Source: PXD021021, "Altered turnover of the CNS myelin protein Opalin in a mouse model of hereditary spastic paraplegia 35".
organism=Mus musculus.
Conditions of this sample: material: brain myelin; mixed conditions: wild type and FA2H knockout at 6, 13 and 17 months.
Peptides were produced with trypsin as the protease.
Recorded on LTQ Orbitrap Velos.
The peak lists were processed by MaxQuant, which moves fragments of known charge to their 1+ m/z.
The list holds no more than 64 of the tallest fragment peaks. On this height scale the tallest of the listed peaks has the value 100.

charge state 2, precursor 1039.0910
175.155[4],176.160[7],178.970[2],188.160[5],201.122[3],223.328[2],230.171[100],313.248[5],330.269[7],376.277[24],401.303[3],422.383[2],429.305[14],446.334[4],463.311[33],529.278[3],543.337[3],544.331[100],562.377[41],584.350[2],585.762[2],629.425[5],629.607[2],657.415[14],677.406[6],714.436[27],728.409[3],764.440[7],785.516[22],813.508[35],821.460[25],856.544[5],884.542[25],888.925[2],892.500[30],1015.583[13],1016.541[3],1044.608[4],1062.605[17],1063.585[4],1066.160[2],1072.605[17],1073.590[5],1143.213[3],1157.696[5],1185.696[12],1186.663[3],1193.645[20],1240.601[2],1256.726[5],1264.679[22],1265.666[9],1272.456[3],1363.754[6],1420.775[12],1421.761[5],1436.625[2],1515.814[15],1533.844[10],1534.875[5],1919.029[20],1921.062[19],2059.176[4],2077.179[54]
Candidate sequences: {"K[+229.1629]ADIGVAMGIAGSDVSK[+229.1629]": "high"}
Formula: C84[13C]8H159N21[15N]2O28S | Monoisotopic mass: 2076.1655 Da | Precursor error: +1.0 ppm | Share of listed intensity explained: 84% | From protein: Sodium/potassium-transporting ATPase subunit alpha-3 (Atp1a3, Q6PIC6) | Protein's organism: Mus musculus | Order not fixed by the main ion series: K1-A2
Fragment ions: 230.171 cleaved tag; 330.269 a1; 376.277 y1; 401.303 a2; 429.305 b2; 463.311 y2; 544.331 b3; 562.377 y3; 584.350 b10-H2O^2; 629.425 a4; 657.415 b4; 677.406 y4; 714.436 b5; 764.440 y5; 785.516 a6; 813.508 b6; 821.460 y6; 856.544 a7; 884.542 b7; 892.500 y7; 1015.583 b8; 1044.608 y9-H2O; 1062.605 y9; 1072.605 b9; 1157.696 a10; 1185.696 b10; 1193.645 y10; 1256.726 b11; 1264.679 y11; 1363.754 y12; 1420.775 y13; 1515.814 b14; 1533.844 y14; 2077.179 precursor